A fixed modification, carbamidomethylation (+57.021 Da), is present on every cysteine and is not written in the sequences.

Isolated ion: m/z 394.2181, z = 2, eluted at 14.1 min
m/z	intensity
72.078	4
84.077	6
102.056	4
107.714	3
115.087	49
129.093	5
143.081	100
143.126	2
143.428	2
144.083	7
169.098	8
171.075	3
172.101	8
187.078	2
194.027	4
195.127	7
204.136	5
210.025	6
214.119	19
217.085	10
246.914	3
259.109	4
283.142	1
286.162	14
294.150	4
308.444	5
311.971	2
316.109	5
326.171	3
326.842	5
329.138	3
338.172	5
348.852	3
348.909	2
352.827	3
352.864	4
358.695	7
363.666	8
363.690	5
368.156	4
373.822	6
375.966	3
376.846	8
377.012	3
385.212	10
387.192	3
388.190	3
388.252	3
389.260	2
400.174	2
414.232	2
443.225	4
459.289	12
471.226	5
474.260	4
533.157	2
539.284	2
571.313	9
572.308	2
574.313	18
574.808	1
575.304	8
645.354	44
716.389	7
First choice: AAADAALGK
ID confidence: high
Mass error: -2.4 ppm; Intensity explained: 59%; Backbone bonds with an ion: 7 of 8; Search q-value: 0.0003; Measured neutral mass: 786.422 Da; Order taken from the database: G8-K9
Fragment annotation: a(2) (115.09) | b(2) (143.08) | b(2) isotope (144.08) | y(2) (204.14) | b(3) (214.12) | b(4) (329.14) | y(8)^2+ (358.70) | p-H2O^2+ (385.21) | y(4) (388.25) | b(5) (400.17) | a(6) (443.23) | y(5) (459.29) | b(6) (471.23) | y(6) (574.31) | y(7) (645.35) | y(8) (716.39)

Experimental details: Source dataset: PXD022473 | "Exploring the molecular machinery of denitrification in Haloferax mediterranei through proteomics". Taxonomy: Haloferax mediterranei ATCC 33500. For digestion, trypsin was used. Fragmented using CID.